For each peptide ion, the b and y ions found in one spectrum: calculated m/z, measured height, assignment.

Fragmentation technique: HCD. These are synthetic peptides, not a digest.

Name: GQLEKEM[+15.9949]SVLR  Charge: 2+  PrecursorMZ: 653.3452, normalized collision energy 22
175.12 (0.030)(y1) 186.09 (0.100)(b2) 288.20 (0.010)(y2) 299.17 (0.060)(b3) 428.21 (0.050)(b4) 439.74 (0.010)(y7^2)
474.30 (0.010)(y4) 504.26 (0.040)(y8^2) 560.81 (0.130)(y9^2) 621.34 (1.000)(y5) 685.35 (0.020)(b6) 750.38 (0.080)(y6)
878.48 (0.090)(y7) 1007.52 (0.080)(y8) 1120.60 (0.040)(y9) 1131.57 (0.020)(b10)

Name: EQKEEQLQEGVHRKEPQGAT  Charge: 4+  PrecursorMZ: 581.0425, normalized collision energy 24
120.07 (0.417)(y1) 517.27 (0.167)(y14^3) 571.77 (0.500)(b9^2) 590.32 (0.333)(y11^2) 649.81 (0.083)(b11^2) 654.84 (0.833)(y12^2)
688.69 (0.167)(y18^3) 718.87 (1.000)(y13^2) 734.70 (0.167)(b19^3) 775.41 (0.500)(y14^2)

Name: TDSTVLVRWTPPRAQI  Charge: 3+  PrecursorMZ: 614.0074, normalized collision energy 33
132.10 (0.110)(y1) 217.08 (0.290)(b2) 304.11 (0.050)(b3) 341.21 (0.050)(y6^2) 562.82 (0.060)(y9^2) 584.35 (0.050)(y5)
612.35 (0.190)(y10^2) 668.90 (0.430)(y11^2) 681.40 (0.290)(y6) 718.43 (0.380)(y12^2) 768.95 (0.250)(y13^2) 782.45 (0.050)(y7)
812.47 (1.000)(y14^2) 869.98 (0.250)(y15^2) 968.53 (0.060)(y8)

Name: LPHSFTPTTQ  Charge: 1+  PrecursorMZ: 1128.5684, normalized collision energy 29
147.08 (0.010)(y1) 211.14 (0.020)(b2) 248.12 (0.050)(y2) 348.20 (0.210)(b3) 349.17 (0.010)(y3) 435.24 (0.140)(b4)
446.22 (0.420)(y4) 547.27 (0.170)(y5) 582.30 (0.170)(b5) 683.35 (0.690)(b6) 694.34 (0.030)(y6) 780.40 (0.020)(b7)
781.37 (0.040)(y7) 881.45 (0.060)(b8) 918.43 (1.000)(y8) 982.50 (0.110)(b9) 1015.48 (0.150)(y9)

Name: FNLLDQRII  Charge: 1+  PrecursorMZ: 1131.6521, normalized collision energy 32
262.12 (0.080)(b2) 375.20 (0.130)(b3) 401.29 (0.030)(y3) 488.29 (0.040)(b4) 529.35 (1.000)(y4) 603.31 (0.030)(b5)
644.37 (0.030)(y5) 887.47 (0.170)(b7) 1000.56 (0.050)(b8)

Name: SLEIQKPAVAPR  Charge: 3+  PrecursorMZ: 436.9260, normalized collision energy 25
201.12 (0.250)(b2) 257.16 (0.040)(y5^2) 272.17 (0.030)(y2) 305.69 (0.060)(y6^2) 330.17 (0.070)(b3) 343.21 (0.060)(y3)
369.73 (0.080)(y7^2) 433.76 (0.070)(y8^2) 442.28 (0.040)(y4) 490.31 (0.220)(y9^2) 513.31 (0.030)(y5) 554.83 (1.000)(y10^2)
610.37 (0.510)(y6) 611.37 (0.180)(y11^2) 738.46 (0.080)(y7) 866.52 (0.030)(y8)

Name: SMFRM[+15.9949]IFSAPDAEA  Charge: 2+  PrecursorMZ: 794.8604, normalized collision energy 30
219.08 (0.020)(b2) 219.10 (0.060)(y2) 290.13 (0.070)(y3) 405.16 (0.040)(y4) 465.22 (0.040)(b7^2) 502.21 (0.780)(y5)
508.74 (0.090)(b8^2) 522.25 (0.030)(b4) 544.26 (0.080)(b9^2) 573.25 (0.120)(y6) 592.78 (0.030)(b10^2) 612.29 (0.020)(y11^2)
650.30 (0.060)(b11^2) 669.28 (0.020)(b5) 685.82 (0.030)(b12^2) 782.37 (0.130)(b6) 929.44 (0.240)(b7) 1016.47 (0.170)(b8)
1087.51 (1.000)(b9) 1299.59 (0.070)(b11) 1370.62 (0.070)(b12)

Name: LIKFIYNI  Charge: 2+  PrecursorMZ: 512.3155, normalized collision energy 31
132.10 (0.680)(y1) 227.18 (0.370)(b2) 246.14 (0.510)(y2) 355.27 (0.170)(b3) 409.21 (0.110)(y3) 502.34 (0.580)(b4)
615.42 (0.540)(b5) 778.49 (0.370)(b6) 797.46 (1.000)(y6) 892.53 (0.200)(b7) 910.54 (0.150)(y7)

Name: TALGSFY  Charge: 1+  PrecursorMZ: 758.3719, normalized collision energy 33
173.09 (0.960)(b2) 182.08 (0.360)(y1) 286.18 (0.420)(b3) 329.15 (1.000)(y2) 343.20 (0.290)(b4) 416.18 (0.110)(y3)
430.23 (0.260)(b5) 586.29 (0.200)(y5)

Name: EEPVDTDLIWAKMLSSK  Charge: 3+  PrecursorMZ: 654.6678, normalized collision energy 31
147.11 (0.048)(y1) 234.14 (0.064)(y2) 259.09 (0.191)(b2) 321.18 (0.079)(y3) 434.26 (0.048)(y4) 475.76 (0.143)(y8^2)
532.30 (0.064)(y9^2) 565.30 (0.095)(y5) 588.84 (0.095)(y10^2) 646.36 (0.111)(y11^2) 693.40 (0.111)(y6) 696.88 (0.222)(y12^2)
754.39 (1.000)(y13^2) 764.43 (0.191)(y7) 803.93 (0.317)(y14^2) 852.46 (0.809)(y15^2) 950.51 (0.429)(y8) 1063.60 (0.127)(y9)
1176.68 (0.032)(y10) 1507.78 (0.032)(y13)

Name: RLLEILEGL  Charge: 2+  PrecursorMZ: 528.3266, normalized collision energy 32
132.10 (0.430)(y1) 189.12 (0.630)(y2) 270.19 (0.050)(b2) 313.21 (0.020)(b5^2) 318.17 (0.030)(y3) 369.75 (0.020)(b6^2)
383.28 (0.020)(b3) 625.40 (0.650)(b5) 738.49 (0.490)(b6) 867.53 (1.000)(b7) 924.55 (0.400)(b8)